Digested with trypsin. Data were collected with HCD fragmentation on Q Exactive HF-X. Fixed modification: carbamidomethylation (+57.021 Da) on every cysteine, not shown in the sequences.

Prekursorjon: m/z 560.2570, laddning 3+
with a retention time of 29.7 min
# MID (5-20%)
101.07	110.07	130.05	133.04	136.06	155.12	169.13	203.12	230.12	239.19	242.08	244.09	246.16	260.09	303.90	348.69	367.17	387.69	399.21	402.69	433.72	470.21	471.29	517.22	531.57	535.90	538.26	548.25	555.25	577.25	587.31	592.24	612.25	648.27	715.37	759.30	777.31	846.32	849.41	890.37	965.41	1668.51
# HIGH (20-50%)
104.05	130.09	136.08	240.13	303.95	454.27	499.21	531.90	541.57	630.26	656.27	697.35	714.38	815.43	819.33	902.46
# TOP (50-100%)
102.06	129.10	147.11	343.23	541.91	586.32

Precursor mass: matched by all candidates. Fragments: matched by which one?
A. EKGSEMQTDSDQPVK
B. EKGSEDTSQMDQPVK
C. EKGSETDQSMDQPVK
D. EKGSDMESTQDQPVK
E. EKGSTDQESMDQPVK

D
The b and y ions that match come to 4 for A, 4 for B, 4 for C, 10 for D and 4 for E.

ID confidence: 99%
Annotation: 101.07: immonium Q | 102.06: a1 | 104.05: immonium M | 129.10: y1-18 | 130.09: y1-17 | 147.11: y1 | 230.12: internal-TQ | 240.13: b2-18 | 242.08: internal-GSD-18 | 244.09: internal-QD | 260.09: internal-GSD | 343.23: y3 | 348.69: y6-18^2+ | 399.21: y7-18^2+ | 454.27: y4-17 | 471.29: y4 | 499.21: b5-18 | 517.22: b5 | 586.32: y5 | 630.26: b6-18 | 648.27: b6 | 697.35: y6-17 | 714.38: y6 | 759.30: b7-18 | 777.31: b7 | 815.43: y7 | 846.32: b8-18 | 902.46: y8